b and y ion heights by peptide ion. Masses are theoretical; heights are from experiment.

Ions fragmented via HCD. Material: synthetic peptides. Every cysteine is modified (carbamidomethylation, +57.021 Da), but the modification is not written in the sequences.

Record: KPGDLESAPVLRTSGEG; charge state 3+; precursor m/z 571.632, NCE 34
205.0819 ... 3% = y2
226.1550 ... 10% = b2
262.1034 ... 3% = y3
283.1765 ... 2% = b3
320.6687 ... 2% = b6++
349.1354 ... 1% = y4
364.1847 ... 4% = b7++
398.2034 ... 10% = b4
399.7032 ... 2% = b8++
448.2296 ... 4% = b9++
450.1831 ... 3% = y5
458.2484 ... 72% = y9++
493.7669 ... 1% = y10++
511.2875 ... 17% = b5
606.2842 ... 25% = y6
632.3564 ... 6% = b12++
640.3301 ... 21% = b6
682.8802 ... 1% = b13++
719.3682 ... 100% = y7
726.3963 ... 4% = b14++
727.3621 ... 40% = b7
754.9070 ... 10% = b15++
798.3992 ... 73% = b8
818.4366 ... 49% = y8
819.4283 ... 28% = b16++
915.4894 ... 98% = y9
986.5266 ... 1% = y10
994.5204 ... 4% = b10
1073.5586 ... 2% = y11

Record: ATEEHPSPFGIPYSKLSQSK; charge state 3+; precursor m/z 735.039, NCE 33
147.1128 ... 6% = y1
173.0921 ... 4% = b2
234.1448 ... 9% = y2
362.2034 ... 2% = y3
376.6641 ... 3% = b7++
389.2269 ... 1% = y7++
425.1905 ... 1% = b8++
431.1772 ... 3% = b4
449.2354 ... 19% = y4
470.7585 ... 4% = y8++
519.2849 ... 86% = y9++
527.2354 ... 6% = b10++
562.3195 ... 17% = y5
568.2361 ... 31% = b5
575.8270 ... 1% = y10++
583.7775 ... 5% = b11++
632.3038 ... 1% = b12++
665.2889 ... 1% = b6
690.4145 ... 12% = y6
726.3983 ... 8% = y13++
752.3210 ... 19% = b7
777.4465 ... 43% = y7
818.4407 ... 7% = y15++
821.3990 ... 4% = b15++
886.9702 ... 3% = y16++
940.5098 ... 27% = y8
996.4421 ... 7% = b9
1037.5626 ... 100% = y9
1053.4636 ... 82% = b10
1166.5476 ... 34% = b11
1207.6681 ... 4% = y11

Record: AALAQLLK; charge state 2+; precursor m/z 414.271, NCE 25
143.0815 ... 42% = b2
147.1128 ... 9% = y1
251.1734 ... 1% = y4++
256.1656 ... 11% = b3
260.1969 ... 7% = y2
286.6920 ... 1% = y5++
327.2027 ... 2% = b4
343.2340 ... 30% = y6++
373.2809 ... 8% = y3
378.7525 ... 3% = y7++
455.2613 ... 1% = b5
501.3395 ... 19% = y4
568.3453 ... 2% = b6
572.3766 ... 83% = y5
681.4294 ... 1% = b7
685.4607 ... 100% = y6
756.4978 ... 17% = y7

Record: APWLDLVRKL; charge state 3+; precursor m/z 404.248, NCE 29
132.1019 ... 5% = y1
169.0972 ... 22% = b2
258.1868 ... 7% = y4++
260.1969 ... 5% = y2
314.7289 ... 56% = y5++
355.1765 ... 5% = b3
372.2423 ... 16% = y6++
416.2980 ... 26% = y3
428.7844 ... 55% = y7++
468.2605 ... 1% = b4
515.3664 ... 42% = y4
521.8240 ... 82% = y8++
570.3504 ... 35% = y9++
583.2875 ... 4% = b5
628.4504 ... 32% = y5
743.4774 ... 100% = y6
856.5615 ... 51% = y7
1042.6407 ... 10% = y8

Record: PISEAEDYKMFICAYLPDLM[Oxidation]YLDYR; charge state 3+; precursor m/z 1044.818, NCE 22
175.1190 ... 3% = y1
211.1441 ... 8% = b2
298.1761 ... 3% = b3
338.1823 ... 9% = y2
427.2187 ... 5% = b4
453.2092 ... 5% = y3
498.2558 ... 5% = b5
566.2933 ... 1% = y4
601.2816 ... 40% = y9++
627.2985 ... 5% = b6
657.8235 ... 8% = y10++
712.8420 ... 2% = b12++
729.3566 ... 3% = y5
739.3552 ... 3% = y11++
742.3254 ... 5% = b7
774.8738 ... 1% = y12++
792.8573 ... 4% = b13++
828.3759 ... 20% = b14++
854.8891 ... 4% = y13++
876.3920 ... 3% = y6
905.3887 ... 9% = b8
909.9075 ... 36% = b15++
966.4495 ... 33% = b16++
989.4761 ... 4% = y7
1033.4836 ... 4% = b9
1104.5031 ... 3% = y8
1201.5558 ... 100% = y9
1202.5491 ... 79% = b20++
1311.5925 ... 3% = b11
1314.6399 ... 13% = y10
1424.6766 ... 4% = b12
1477.7031 ... 8% = y11
1479.6680 ... 3% = b24++
1548.7402 ... 2% = y12
1931.8918 ... 3% = b16

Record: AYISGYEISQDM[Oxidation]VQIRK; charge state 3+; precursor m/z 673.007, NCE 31
147.1128 ... 5% = y1
235.1077 ... 89% = b2
303.2139 ... 17% = y2
348.1918 ... 9% = b3
416.2980 ... 9% = y3
435.2238 ... 3% = b4
517.2766 ... 1% = y8++
544.3566 ... 21% = y4
560.7926 ... 18% = y9++
617.3347 ... 17% = y10++
643.4250 ... 8% = y5
681.8559 ... 17% = y11++
763.3876 ... 15% = y12++
790.4604 ... 14% = y6
791.8983 ... 34% = y13++
835.4143 ... 100% = y14++
891.9564 ... 47% = y15++
905.4873 ... 17% = y7
973.4880 ... 2% = y16++
1033.5459 ... 13% = y8
1120.5779 ... 49% = y9
1233.6620 ... 12% = y10
1362.7046 ... 7% = y11